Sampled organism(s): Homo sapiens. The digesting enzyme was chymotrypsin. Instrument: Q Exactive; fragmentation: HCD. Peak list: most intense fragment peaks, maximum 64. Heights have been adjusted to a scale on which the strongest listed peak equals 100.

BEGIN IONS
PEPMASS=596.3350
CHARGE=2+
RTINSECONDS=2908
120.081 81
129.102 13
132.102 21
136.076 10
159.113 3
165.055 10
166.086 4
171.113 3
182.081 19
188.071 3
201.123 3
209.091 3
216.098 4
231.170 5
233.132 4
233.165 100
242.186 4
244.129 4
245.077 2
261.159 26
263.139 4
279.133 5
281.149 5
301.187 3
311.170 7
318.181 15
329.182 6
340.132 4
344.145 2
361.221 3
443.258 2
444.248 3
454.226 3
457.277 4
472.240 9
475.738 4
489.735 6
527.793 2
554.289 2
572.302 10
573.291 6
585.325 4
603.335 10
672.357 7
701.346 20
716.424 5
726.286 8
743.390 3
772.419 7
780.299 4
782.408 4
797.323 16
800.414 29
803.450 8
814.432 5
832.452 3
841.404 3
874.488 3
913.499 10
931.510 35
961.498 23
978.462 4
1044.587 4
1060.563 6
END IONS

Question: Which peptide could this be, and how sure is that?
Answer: FLGASLKDEVL
Assignment confidence: firm, 99%

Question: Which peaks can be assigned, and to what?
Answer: imm F = 120.081, y1+ = 132.102, internal-LG = 171.113, internal-SL = 201.123, internal-GAS = 216.098, y2+ = 231.170, a2+ = 233.165, internal-LK = 242.186, internal-KD = 244.129, internal-DE = 245.077, b2+ = 261.159, b3+ = 318.181, internal-LGAS = 329.182, internal-DEV = 344.145, internal-SLKD = 444.248, internal-KDEV = 472.240, y5-H2O+ = 585.325, y5+ = 603.335, y6+ = 716.424, y7+ = 803.450, b8+ = 832.452, y8+ = 874.488, y9-H2O+ = 913.499, y9+ = 931.510, b9+ = 961.498, y10+ = 1044.587, b10+ = 1060.563

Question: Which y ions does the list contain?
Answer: y1, y2, y5, y6, y7, y8, y9 and y10.